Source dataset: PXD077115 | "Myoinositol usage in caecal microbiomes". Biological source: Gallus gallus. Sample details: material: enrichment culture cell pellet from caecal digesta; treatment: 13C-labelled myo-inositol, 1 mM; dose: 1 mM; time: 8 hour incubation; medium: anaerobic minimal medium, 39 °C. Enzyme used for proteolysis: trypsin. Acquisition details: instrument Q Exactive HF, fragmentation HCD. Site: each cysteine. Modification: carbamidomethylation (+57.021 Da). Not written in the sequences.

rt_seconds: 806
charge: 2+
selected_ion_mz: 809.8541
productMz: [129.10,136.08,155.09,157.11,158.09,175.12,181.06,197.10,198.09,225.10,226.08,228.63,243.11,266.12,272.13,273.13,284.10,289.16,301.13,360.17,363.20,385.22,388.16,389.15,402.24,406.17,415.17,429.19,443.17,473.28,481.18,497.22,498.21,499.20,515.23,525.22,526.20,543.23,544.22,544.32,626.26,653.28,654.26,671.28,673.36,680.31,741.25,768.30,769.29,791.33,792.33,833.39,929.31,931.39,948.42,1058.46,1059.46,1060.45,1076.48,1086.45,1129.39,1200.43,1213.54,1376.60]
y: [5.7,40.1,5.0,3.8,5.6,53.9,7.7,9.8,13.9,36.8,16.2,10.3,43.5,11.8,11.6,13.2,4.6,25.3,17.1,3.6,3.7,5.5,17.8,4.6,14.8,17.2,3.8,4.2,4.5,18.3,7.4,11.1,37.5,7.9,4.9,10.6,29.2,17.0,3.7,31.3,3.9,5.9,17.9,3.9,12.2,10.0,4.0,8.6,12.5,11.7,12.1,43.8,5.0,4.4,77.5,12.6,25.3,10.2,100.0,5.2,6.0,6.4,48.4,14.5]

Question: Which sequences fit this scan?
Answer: QNYHQDCEAAINR
Confidence: confident

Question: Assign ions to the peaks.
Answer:
175.12 y1
289.16 y2
402.24 y3
473.28 y4
544.32 y5
673.36 y6
833.39 y7
948.42 y8
1076.48 y9
1213.54 y10
1376.60 y11
243.11 b2
406.17 b3
543.23 b4
671.28 b5
157.11 y1-H2O
158.09 y1-NH3
272.13 y2-NH3
385.22 y3-NH3
931.39 y8-NH3
1058.46 y9-H2O
1059.46 y9-NH3
225.10 b2-H2O
226.08 b2-NH3
388.16 b3-H2O
389.15 b3-NH3
525.22 b4-H2O
526.20 b4-NH3
653.28 b5-H2O
654.26 b5-NH3
768.30 b6-H2O
769.29 b6-NH3
929.31 b7-NH3
1129.39 b9-NH3
1200.43 b10-NH3
515.23 a4
266.12 internal HQ
273.13 internal YH-CO
301.13 internal YH
415.17 internal NYH
429.19 internal YHQ
136.08 Y immonium